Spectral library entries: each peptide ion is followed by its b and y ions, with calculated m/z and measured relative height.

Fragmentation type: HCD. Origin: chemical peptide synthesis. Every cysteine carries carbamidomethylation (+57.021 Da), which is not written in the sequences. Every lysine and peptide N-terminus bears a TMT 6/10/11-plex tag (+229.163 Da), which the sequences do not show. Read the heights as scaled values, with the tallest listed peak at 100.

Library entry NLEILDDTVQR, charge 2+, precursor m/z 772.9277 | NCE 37
175.1190   56 [y1]
303.1775   11 [y2]
344.2131   66 [b1]
402.2459   6 [y3]
457.2972   29 [b2]
503.2936   100 [y4]
586.3398   81 [b3]
618.3206   69 [y5]
699.4238   56 [b4]
733.3475   9 [y6]
812.5079   20 [b5]
846.4316   16 [y7]
927.5349   31 [b6]
959.5156   25 [y8]
1042.5618   42 [b7]
1088.5582   17 [y9]
1143.6095   14 [b8]
1201.6423   16 [y10]
1242.6779   4 [b9]

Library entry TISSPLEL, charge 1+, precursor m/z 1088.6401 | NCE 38
261.1445   2 [y2]
331.2179   100 [b1]
374.2286   1 [y3]
444.3019   60 [b2]
471.2813   7 [y4]
531.3340   79 [b3]
618.3660   52 [b4]
715.4188   3 [b5]
828.5028   12 [b6]
957.5454   10 [b7]

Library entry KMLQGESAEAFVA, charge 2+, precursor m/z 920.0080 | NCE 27
189.1234   2 [y2]
336.1918   1 [y3]
573.3413   4 [b6 2+]
587.4281   1 [b1]
616.8573   4 [b7 2+]
652.3759   7 [b8 2+]
716.8972   36 [b9 2+]
752.4157   97 [b10 2+]
825.9499   100 [b11 2+]
831.5527   1 [b3]
875.4841   62 [b12 2+]
959.6112   2 [b4]
1145.6753   2 [b6]
1303.7444   1 [b8]
1432.7870   2 [b9]
1503.8241   2 [b10]

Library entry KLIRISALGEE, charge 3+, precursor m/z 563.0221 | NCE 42
148.0604   100 [y1]
277.1030   4 [y2]
294.2177   13 [b1 2+]
334.1245   3 [y3]
350.7597   17 [b2 2+]
407.3018   22 [b3 2+]
447.2086   2 [y4]
485.3523   24 [b4 2+]
541.8943   5 [b5 2+]
585.4103   47 [b6 2+]
587.4281   8 [b1]
620.9289   57 [b7 2+]
677.4709   27 [b8 2+]
705.9817   42 [b9 2+]
770.5030   7 [b10 2+]
813.5963   3 [b3]
987.5469   3 [y9]
1100.6310   2 [y10]
1169.8135   7 [b6]

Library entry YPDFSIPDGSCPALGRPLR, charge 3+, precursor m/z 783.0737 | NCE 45
175.1190   41 [y1]
271.1821   4 [y4 2+]
288.2030   2 [y2]
299.6928   1 [y5 2+]
356.2348   4 [y6 2+]
385.2558   25 [y3]
393.2336   80 [b1]
440.2798   10 [y8 2+]
490.2863   3 [b2]
520.2951   4 [y9 2+]
541.3569   2 [y4]
592.3218   18 [y11 2+]
598.3784   4 [y5]
605.3132   100 [b3]
698.3617   5 [y13 2+]
711.4624   2 [y6]
752.3817   30 [b4]
782.4995   2 [y7]
839.4137   38 [b5]
871.9540   1 [y16 2+]
879.5523   8 [y8]
952.4977   7 [b6]
1039.5829   1 [y9]
1164.5775   1 [b8]
1183.6365   5 [y11]
1221.5989   4 [b9]
1395.7162   3 [y13]

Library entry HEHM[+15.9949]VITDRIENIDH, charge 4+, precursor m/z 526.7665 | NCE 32
156.0768   100 [y1]
271.1037   14 [y2]
317.1689   46 [b3 2+]
367.2291   15 [b1]
384.1878   2 [y3]
390.6866   30 [b4 2+]
440.2209   9 [b5 2+]
448.7329   6 [y7 2+]
496.2717   27 [b2]
496.7629   3 [b6 2+]
536.9315   6 [y13 3+]
556.7702   12 [y9 2+]
574.2928   6 [b12 3+]
604.8002   4 [b8 2+]
613.3122   20 [y10 2+]
633.3306   11 [b3]
650.3298   12 [b14 3+]
662.8464   18 [y11 2+]
736.3641   5 [y12 2+]
860.9355   3 [b12 2+]

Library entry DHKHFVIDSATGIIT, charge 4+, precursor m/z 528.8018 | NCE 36
120.0655   60 [y1]
233.1496   28 [y2]
326.1958   26 [b4 3+]
345.1971   25 [b1]
375.2186   38 [b5 3+]
408.2414   75 [b6 3+]
420.2606   25 [b3 2+]
445.9361   35 [b7 3+]
484.2784   65 [b8 3+]
488.7901   50 [b4 2+]
504.3028   18 [y5]
513.2891   100 [b9 3+]
536.9681   15 [b10 3+]
562.3243   39 [b5 2+]
589.6578   32 [b12 3+]
590.0034   22 [y14 3+]
611.8585   54 [b6 2+]
668.4005   50 [b7 2+]
725.9140   68 [b8 2+]
804.9485   36 [b10 2+]
855.4724   15 [b11 2+]
883.9832   74 [b12 2+]
884.5014   94 [y14 2+]

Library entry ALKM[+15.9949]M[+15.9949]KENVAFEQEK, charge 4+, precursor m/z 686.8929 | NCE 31
301.2073   8 [b1]
317.1921   11 [y3 2+]
376.2757   78 [y1]
381.7134   5 [y4 2+]
386.2783   11 [b3 2+]
414.2914   11 [b2]
455.2476   8 [y5 2+]
459.7960   5 [b4 2+]
474.9642   3 [b6 3+]
490.7661   2 [y6 2+]
505.3183   81 [y2]
517.9784   8 [b7 3+]
555.9927   16 [b8 3+]
589.0155   49 [b9 3+]
612.6945   97 [b10 3+]
633.3769   100 [y3]
661.7173   60 [b11 3+]
704.7315   76 [b12 3+]
747.4177   24 [b13 3+]
762.4195   51 [y4]
790.4319   14 [b14 3+]
815.4547   8 [y14 3+]
833.4854   3 [b8 2+]
840.4720   3 [y10 2+]
883.0196   6 [b9 2+]
909.4879   36 [y5]
918.5381   11 [b10 2+]
980.5250   22 [y6]
992.0724   5 [b11 2+]
1079.5934   5 [y7]
1193.6364   3 [y8]

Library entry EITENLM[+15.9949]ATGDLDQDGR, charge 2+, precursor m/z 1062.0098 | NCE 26
232.1404   100 [y2]
359.2128   27 [b1]
472.2969   27 [b2]
475.2259   67 [y4]
573.3445   13 [b3]
590.2529   7 [y5]
702.3871   20 [b4]
703.3369   60 [y6]
816.4301   13 [b5]
875.3854   13 [y8]
929.5141   20 [b6]
976.4330   13 [y9]
1047.4701   13 [y10]
1076.5496   13 [b7]
1147.5867   7 [b8]
1194.5055   13 [y11]
1420.6827   13 [b11]
1648.7937   13 [b13]

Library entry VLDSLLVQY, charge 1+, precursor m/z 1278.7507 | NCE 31
310.1397   1 [y2]
329.2386   15 [b1]
442.3227   11 [b2]
557.3496   50 [b3]
644.3817   41 [b4]
757.4657   79 [b5]
870.5498   100 [b6]
969.6182   53 [b7]
1097.6768   16 [b8]